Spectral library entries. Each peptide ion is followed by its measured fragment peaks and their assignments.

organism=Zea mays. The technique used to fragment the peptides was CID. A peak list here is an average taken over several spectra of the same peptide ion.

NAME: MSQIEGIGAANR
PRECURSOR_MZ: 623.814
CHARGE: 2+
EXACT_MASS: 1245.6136
# Peak m/z	Abundance (%)	ion
262.116	3
319.143	2	a3
329.121	10	b3-H2O
347.134	13	b3
431.232	7	y4
432.228	6	a4
458.219	5	int SQIE
460.215	17	b4
488.250	47	y5
492.221	3
505.764	6	y10-H2O^2
514.773	4	y10^2
572.232	4	b5-NH3
574.782	3
589.254	8	b5
601.332	18	y6
603.344	8
615.306	3
628.326	4
641.325	6	y7-NH3
643.289	5
658.354	62	y7
660.369	5
686.336	6
742.339	3	b7-NH3
744.339	3
745.325	4
759.363	4	b7
763.366	16
769.385	4	y8-H2O
787.395	100	y8
822.381	5
831.361	12
834.411	12
836.393	5
871.420	7
900.477	46	y9
931.458	22
960.406	4
984.496	4
1001.507	5
1028.538	6	y10
1029.535	7	y10 isotope
1098.551	4	y11-NH3
1115.566	6	y11
Estimated confidence: 0.99

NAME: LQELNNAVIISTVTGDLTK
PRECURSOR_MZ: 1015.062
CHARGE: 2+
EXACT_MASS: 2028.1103
# Peak m/z	Abundance (%)	ion
242.145	13	b2
371.186	43	b3
484.269	29	b4
533.285	21	y5
542.247	11
581.282	11	b5-NH3
598.311	28	b5
634.331	44	y6
641.318	11
695.326	23	b6-NH3
712.351	32	b6
733.397	22	y7
738.370	9
749.337	9
752.348	8
754.399	9
755.398	11	a7
766.363	46	b7-NH3
783.388	61	b7
834.445	28	y8
848.403	10
854.462	10	a8
864.446	9	b8-H2O
865.429	49	b8-NH3
882.455	65	b8
894.477	14	y17^2
921.476	100	y9
959.010	9
978.513	19	b9-NH3
995.537	44	b9
998.030	10
1006.043	15	parent-H2O^2
1006.539	42	parent-NH3^2
1017.525	22	y10-NH3
1034.559	80	y10
1091.598	10	b10-NH3
1108.621	27	b10
1147.641	77	y11
1246.712	34	y12
1317.747	13	y13
1545.832	7	y15
Estimated confidence: 0.99

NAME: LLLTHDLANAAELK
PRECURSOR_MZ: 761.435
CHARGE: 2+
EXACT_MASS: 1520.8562
# Peak m/z	Abundance (%)	ion
3.000	1
199.176	13	a2
227.172	23	b2
260.192	23	y2
340.253	18	b3
354.135	8	int THD
371.223	12	y3-H2O
389.233	17	y3
423.289	8	b4-H2O
441.299	19	b4
460.269	20	y4
496.275	13	b9^2
531.305	18	y5
531.793	20	b10^2
541.277	68	y10^2
550.362	24	a5
560.346	12	b5-H2O
567.314	12	b11^2
578.358	22	b5
591.800	86	y11^2
622.287	8
631.831	12	b12^2
639.338	11	y12-H2O^2
645.348	27	y6
648.342	100	y12^2
693.383	48	b6
704.883	43	y13^2
716.384	47	y7
723.331	11
752.420	35	parent-H2O^2
752.919	42	parent-H2O^2 isotope
765.379	7
778.471	8	a7
794.368	11
806.465	25	b7
822.363	14
829.466	49	y8
836.417	9
877.500	33	b8
907.452	8
923.410	12
935.449	9
944.491	88	y9
991.544	19	b9
1037.498	9
1062.581	22	b10
1081.549	69	y10
1133.617	19	b11
1182.597	41	y11
1262.657	29	b12
1295.680	12	y12
Estimated confidence: 0.99